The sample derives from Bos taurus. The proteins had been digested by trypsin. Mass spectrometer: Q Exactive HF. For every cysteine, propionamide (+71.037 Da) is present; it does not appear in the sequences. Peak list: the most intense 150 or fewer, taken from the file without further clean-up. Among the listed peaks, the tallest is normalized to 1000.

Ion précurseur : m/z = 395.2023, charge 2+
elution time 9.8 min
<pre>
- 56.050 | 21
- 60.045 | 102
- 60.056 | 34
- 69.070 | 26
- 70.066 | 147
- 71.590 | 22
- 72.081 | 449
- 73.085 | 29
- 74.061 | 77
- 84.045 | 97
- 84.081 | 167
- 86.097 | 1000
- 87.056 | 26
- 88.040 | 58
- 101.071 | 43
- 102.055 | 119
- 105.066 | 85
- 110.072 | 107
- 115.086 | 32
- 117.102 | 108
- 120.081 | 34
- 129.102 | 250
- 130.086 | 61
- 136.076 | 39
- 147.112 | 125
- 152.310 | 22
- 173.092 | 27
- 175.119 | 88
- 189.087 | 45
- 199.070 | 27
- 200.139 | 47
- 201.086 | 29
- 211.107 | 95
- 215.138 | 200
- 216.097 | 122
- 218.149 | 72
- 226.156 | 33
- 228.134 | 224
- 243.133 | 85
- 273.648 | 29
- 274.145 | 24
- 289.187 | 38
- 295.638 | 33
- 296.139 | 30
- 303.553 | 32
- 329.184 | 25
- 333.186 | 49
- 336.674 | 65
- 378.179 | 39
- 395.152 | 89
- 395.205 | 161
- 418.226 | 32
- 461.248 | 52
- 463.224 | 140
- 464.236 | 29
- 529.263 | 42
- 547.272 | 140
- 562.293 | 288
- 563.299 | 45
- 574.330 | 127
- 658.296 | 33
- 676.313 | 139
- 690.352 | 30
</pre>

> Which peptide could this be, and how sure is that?
IEEEAAK (0.90) / LEEEAAK (0.05)

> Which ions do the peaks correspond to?
84.045	immonium E-H2O
84.081	immonium K-NH3
86.097	immonium L/I
102.055	immonium E
129.102	y1-H2O
130.086	y1-NH3
147.112	y1
200.139	y2-H2O
215.138	a2
218.149	y2
243.133	b2
289.187	y3
395.205	p++
418.226	y4
529.263	y5-H2O
547.272	y5
658.296	y6-H2O
676.313	y6

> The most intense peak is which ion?
The signal at m/z 86.097 is annotated immonium L/I: the immonium ion of leucine or isoleucine.

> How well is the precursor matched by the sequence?
Referenced to the computed m/z of 395.2031, the error is -2.0 ppm.

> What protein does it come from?
Complement C5a anaphylatoxin (C5, P12082), residues 6 to 12; it is shared, with other genes numbering 3.